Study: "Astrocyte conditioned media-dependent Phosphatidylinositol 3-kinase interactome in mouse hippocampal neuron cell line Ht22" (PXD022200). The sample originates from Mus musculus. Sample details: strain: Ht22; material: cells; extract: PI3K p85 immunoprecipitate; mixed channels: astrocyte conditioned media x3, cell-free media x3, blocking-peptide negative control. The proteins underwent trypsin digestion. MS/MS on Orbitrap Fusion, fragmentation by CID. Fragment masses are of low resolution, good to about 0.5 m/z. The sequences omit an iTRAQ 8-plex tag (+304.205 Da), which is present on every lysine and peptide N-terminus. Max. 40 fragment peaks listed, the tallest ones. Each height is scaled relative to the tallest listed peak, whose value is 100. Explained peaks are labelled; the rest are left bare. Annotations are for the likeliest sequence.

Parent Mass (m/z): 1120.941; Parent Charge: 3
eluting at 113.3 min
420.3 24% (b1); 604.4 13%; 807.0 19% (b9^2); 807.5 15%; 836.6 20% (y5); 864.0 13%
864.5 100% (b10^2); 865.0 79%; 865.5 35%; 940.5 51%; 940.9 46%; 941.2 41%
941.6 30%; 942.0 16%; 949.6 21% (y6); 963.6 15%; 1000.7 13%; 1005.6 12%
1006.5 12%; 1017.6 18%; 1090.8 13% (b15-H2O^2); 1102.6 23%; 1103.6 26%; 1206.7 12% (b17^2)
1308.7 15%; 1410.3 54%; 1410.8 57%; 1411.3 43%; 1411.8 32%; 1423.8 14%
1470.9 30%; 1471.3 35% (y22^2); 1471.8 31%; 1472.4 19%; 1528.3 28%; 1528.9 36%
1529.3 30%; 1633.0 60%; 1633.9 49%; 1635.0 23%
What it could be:
1) N(deam)GFIQSLKDDPSQSAN(deam)VLGEAQK - 25%
2) N(deam)GFIQSLKDDPSQ(deam)SANVLGEAQK - 20%
3) N(deam)GFIQSLKDDPSQSANVLGEAQK via the M+1 peak - 15%
4) NGFIQ(deam)SLKDDPSQ(deam)SANVLGEAQK - 5%